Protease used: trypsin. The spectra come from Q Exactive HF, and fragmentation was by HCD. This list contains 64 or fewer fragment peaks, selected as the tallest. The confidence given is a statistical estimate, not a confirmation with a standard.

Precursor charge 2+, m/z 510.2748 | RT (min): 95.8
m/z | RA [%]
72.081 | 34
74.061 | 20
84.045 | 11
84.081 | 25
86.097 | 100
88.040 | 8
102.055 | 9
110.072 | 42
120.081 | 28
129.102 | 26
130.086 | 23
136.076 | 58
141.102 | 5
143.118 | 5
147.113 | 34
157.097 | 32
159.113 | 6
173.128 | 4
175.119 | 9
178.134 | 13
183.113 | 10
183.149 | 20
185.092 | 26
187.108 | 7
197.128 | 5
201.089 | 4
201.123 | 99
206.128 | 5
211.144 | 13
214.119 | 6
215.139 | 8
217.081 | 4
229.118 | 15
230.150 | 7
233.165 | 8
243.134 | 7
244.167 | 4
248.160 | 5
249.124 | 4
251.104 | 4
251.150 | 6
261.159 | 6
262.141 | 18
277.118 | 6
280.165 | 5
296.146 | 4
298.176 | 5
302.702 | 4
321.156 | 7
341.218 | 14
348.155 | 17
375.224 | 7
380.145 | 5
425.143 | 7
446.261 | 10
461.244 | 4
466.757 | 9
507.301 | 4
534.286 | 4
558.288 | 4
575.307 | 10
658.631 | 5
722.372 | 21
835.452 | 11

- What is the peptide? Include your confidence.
  SPLFEAIDK
Certainty: 0.99

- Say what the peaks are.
  y1 147.113
y2 262.141
y3 375.224
y4 446.261
y5 575.307
y6 722.372
y7 835.452
y8++ 466.757
b2 185.092
b3 298.176
y1-H2O 129.102
y1-NH3 130.086
b3-H2O 280.165
a2 157.097
int. FEA 348.155
immonium E-H2O 84.045
immonium K-NH3 84.081
immonium L/I 86.097
immonium D 88.040
immonium E 102.055
immonium F 120.081

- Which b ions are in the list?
  b2 and b3.